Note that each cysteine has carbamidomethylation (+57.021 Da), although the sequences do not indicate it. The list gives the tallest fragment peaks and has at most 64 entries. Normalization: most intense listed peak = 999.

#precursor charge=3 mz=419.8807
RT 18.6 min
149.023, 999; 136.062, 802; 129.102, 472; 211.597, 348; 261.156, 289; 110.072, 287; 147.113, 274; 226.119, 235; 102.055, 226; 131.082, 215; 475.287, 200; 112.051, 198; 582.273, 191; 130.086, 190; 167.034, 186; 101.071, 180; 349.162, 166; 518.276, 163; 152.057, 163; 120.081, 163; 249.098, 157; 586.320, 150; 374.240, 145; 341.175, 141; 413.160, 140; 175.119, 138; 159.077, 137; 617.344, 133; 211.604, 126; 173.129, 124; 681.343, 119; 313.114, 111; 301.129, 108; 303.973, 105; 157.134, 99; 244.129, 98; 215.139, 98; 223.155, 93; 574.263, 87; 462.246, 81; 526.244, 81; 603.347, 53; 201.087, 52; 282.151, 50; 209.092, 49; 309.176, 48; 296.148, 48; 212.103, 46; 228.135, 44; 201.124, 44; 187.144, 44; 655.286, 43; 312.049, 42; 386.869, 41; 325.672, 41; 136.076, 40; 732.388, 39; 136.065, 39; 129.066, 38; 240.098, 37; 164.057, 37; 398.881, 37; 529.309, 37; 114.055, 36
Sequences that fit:
#1 M[Oxidation]QHLEQTLNK - near certain, 99%
Modified residues: oxidation on M1 | Elemental formula: C52H88N16O18S | Theoretical neutral mass: 1256.6183 Da | Error: +1.5 ppm | Measured neutral mass: 1256.620 Da | Stretches of unproven order: M1-H3
Ions assigned:
- immonium Q, 101.071
- immonium E, 102.055
- immonium H, 110.072
- y1-H2O, 129.102
- y1-NH3, 130.086
- y2(2+), 131.082
- y1, 147.113
- b2-CH4SO, 212.103
- y2-NH3, 244.129
- y2, 261.156
- b3-CH4SO, 349.162
- y3, 374.240
- b3, 413.160
- b4-CH4SO, 462.246
- y4, 475.287
- b4, 526.244
- y5-NH3, 586.320
- y5, 603.347
- b5, 655.286
- y6, 732.388

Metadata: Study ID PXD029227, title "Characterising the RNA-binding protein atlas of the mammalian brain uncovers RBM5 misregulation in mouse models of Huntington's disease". Species of origin: Mus musculus. Recorded for this sample: material: brain hemisphere dissociated cells; genotype: wild type (R6/2 littermate); treatment: not cross-linked; extract: oligo(dT) pull-down of RNA-bound peptides; method: Q Exactive HF, C18 nanoLC, DDA. Protein digestion was performed with trypsin. The technique used to fragment the peptides was HCD.